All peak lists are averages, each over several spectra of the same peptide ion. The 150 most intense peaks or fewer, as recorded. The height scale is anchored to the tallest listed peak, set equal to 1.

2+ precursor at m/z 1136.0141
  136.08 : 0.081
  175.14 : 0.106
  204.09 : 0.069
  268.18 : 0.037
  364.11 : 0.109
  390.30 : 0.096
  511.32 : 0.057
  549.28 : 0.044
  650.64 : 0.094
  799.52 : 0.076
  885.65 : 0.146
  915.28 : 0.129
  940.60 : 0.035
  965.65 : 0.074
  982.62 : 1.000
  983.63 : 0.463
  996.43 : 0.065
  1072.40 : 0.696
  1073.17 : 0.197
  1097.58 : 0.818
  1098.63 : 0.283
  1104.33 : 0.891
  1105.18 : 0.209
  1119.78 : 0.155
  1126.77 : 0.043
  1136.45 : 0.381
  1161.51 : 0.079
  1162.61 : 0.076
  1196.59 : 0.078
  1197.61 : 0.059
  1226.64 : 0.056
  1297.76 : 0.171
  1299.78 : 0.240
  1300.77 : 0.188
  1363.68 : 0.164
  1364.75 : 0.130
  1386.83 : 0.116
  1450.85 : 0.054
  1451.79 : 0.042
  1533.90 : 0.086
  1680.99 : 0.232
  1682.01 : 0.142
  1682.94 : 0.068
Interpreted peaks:
136.08: immonium Y
175.14: y1
364.11: b3
511.32: b4
799.52: y14²⁺
885.65: y8
940.60: b16-H2O²⁺
965.65: y9-NH3
982.62: y9
983.63: y9 13C
1119.78: y10
1363.68: y12
1364.75: y12 13C
1386.83: b11
1450.85: y13
1451.79: y13 13C
Suggested sequence: SEM[+15.9949]FYFSPM[+15.9949]HPPLTEAAQR
ID confidence: 0.99
Chemical formula: C101H147N25O31S2; Calculated mass: 2270.0136 Da; Matched intensity: 34%; Bond coverage: 9 of 18; Residues the ladder does not order: S1-M3, P8-M9, P12-Q18

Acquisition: Sample species: Zea mays. Fragmentation mode: HCD. MS2 resolution: low (0.5 m/z tolerance).